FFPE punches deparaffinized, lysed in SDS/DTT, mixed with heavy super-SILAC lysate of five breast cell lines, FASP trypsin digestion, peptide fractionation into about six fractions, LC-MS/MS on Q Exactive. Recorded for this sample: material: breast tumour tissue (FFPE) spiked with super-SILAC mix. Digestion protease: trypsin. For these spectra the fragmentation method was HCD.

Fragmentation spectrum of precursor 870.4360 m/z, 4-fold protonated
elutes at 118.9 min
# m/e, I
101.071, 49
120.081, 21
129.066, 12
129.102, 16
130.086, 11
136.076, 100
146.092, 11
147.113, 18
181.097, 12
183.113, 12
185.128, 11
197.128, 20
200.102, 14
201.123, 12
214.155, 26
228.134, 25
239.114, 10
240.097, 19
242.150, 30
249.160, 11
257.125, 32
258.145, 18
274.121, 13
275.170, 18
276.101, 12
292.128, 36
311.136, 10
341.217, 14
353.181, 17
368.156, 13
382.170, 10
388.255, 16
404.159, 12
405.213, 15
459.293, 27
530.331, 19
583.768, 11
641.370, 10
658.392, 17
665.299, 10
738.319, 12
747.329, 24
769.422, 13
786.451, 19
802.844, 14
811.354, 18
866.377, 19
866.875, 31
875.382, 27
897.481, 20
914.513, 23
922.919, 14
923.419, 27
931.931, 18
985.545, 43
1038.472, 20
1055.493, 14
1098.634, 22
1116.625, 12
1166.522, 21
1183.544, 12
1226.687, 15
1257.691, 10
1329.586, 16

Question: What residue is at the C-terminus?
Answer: K = lysine.

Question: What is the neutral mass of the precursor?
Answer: First m/z − 1.00728, then × 4: 3477.715 Da.

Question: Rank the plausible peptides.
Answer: QLQEQHYQQYM(ox)QQLYQVQLAQQQAALQK
Estimated probability: 99%

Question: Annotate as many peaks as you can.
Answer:
a1	101.071
y1-H2O	129.102
y1-NH3	130.086
imm(Y)	136.076
y1	147.113
int. LA	185.128
int. AQ	200.102
a2	214.155
int. QV	228.134
b2	242.150
int. QQ	257.125
y2-NH3	258.145
y2	275.170
int. M(ox)Q	276.101
int. YQ	292.128
int. VQL	341.217
b3-NH3	353.181
y3	388.255
int. M(ox)QQ	404.159
int. QLY	405.213
y4	459.293
y5	530.331
b9-NH3++	583.768
y6-NH3	641.370
y6	658.392
b10-NH3++	665.299
b11-H2O++	738.319
b11++	747.329
y7-NH3	769.422
y7	786.451
b12-NH3++	802.844
b12++	811.354
b13-H2O++	866.377
b13-NH3++	866.875
b13++	875.382
y8-NH3	897.481
y8	914.513
b14-H2O++	922.919
b14-NH3++	923.419
b14++	931.931
y9	985.545
b8-NH3	1038.472
b8	1055.493
y10	1098.634
b9-NH3	1166.522
b9	1183.544
y11	1226.687
b10-NH3	1329.586

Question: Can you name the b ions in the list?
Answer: b2, b8, b9, b11, b12, b13 and b14.

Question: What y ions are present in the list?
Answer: y1, y2, y3, y4, y5, y6, y7, y8, y9, y10 and y11.

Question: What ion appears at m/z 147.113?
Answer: m/z 147.113, ion y1, the last residue (K), charge 1+.